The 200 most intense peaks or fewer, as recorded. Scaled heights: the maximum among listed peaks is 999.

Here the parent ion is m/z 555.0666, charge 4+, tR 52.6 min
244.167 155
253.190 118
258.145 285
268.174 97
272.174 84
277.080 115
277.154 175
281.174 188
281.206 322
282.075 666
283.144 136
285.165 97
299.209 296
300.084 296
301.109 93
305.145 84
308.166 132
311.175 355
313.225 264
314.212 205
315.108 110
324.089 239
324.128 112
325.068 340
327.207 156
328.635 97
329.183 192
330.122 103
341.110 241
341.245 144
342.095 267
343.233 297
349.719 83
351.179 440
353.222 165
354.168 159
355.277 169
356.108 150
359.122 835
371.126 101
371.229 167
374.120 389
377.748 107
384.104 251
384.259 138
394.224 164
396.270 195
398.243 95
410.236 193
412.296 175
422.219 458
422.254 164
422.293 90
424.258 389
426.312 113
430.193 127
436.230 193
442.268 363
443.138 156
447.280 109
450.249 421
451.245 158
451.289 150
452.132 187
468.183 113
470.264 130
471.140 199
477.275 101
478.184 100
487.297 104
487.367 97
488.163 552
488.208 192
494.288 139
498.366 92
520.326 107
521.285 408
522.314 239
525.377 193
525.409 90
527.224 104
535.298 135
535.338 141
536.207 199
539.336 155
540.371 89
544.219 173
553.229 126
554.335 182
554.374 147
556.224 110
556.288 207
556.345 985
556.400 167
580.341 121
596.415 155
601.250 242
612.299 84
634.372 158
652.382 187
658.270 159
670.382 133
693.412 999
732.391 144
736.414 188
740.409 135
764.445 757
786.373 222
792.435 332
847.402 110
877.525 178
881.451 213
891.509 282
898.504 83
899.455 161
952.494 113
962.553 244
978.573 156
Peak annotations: 244.167 is y2, 343.233 is y3, 693.412 is y7, 764.445 is y8, 877.525 is y9, 978.573 is y10, 539.336 is y11^2+, 359.122 is b3, 488.163 is b4, 601.250 is b5, 658.270 is b6, 786.373 is b7, 899.455 is b8, 341.110 is b3-H2O, 342.095 is b3-NH3, 471.140 is b4-NH3, 881.451 is b8-H2O, 258.145 is int. GVT, 299.209 is int. LGK, 314.212 is int. VTI, 329.183 is int. AGVT, 351.179 is int. HGGV, 353.222 is int. GVVP, 356.108 is int. DEE-H2O, 371.229 is int. GVTI, 374.120 is int. DEE, 412.296 is int. LGKL, 426.312 is int. KLLA
Best candidate: NDEELGKLLAGVTIAHGGVVPK, 0.99
Modified residues: none | Theoretical neutral mass: 2216.2165 Da | Precursor mass error: +9.4 ppm | Share of listed intensity explained: 34% | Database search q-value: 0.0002 | Protein match: Histone H2A (LOC123411592, F2CVZ1) | Precursor neutral mass: 2216.237 Da | Stretches of unproven order: N1-E3, L9-G11, H16-V19, P21-K22

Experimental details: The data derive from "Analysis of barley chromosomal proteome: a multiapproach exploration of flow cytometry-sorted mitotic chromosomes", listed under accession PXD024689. The sample analysed here came from Hordeum vulgare. Sample conditions: strain: Morex. The sample was digested using trypsin. Mass spectrometer used: maXis.